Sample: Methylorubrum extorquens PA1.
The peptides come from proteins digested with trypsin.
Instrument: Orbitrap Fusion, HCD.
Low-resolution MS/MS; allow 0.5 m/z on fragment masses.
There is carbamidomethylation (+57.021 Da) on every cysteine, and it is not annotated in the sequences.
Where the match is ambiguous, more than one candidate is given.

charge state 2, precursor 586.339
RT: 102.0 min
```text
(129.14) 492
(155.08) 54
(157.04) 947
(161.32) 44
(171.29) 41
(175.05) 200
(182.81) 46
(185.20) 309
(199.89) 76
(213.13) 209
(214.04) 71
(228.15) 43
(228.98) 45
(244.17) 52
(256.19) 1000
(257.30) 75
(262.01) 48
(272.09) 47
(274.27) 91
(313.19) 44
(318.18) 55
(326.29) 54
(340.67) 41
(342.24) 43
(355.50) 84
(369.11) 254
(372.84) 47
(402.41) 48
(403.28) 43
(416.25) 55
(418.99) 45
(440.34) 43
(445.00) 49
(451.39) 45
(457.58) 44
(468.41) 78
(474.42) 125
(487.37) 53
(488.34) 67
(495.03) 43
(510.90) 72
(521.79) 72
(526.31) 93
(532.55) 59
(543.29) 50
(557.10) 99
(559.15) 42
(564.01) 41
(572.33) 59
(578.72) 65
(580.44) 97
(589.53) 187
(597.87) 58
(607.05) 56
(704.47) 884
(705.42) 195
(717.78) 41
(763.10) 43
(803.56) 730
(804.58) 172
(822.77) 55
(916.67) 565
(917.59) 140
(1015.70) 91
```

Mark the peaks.
256.19 b(2) | 157.04 b(1) | 704.47 y(6) | 803.56 y(7) | 916.67 y(8) | 129.14 a(1) | 369.11 b(3) | 175.05 y(1) | 705.42 y(6) iso1 | 589.53 y(5) | 804.58 y(7) iso1 | 917.59 y(8) iso1 | 474.42 y(4) | 1015.70 y(9) | 274.27 y(2) | 468.41 b(4) | 572.33 y(5)-NH3 | 402.41 y(7)²⁺ | 440.34 a(4) | 228.15 a(2)

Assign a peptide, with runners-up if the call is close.
[Carbamyl]-IVLVDDSLVR [good]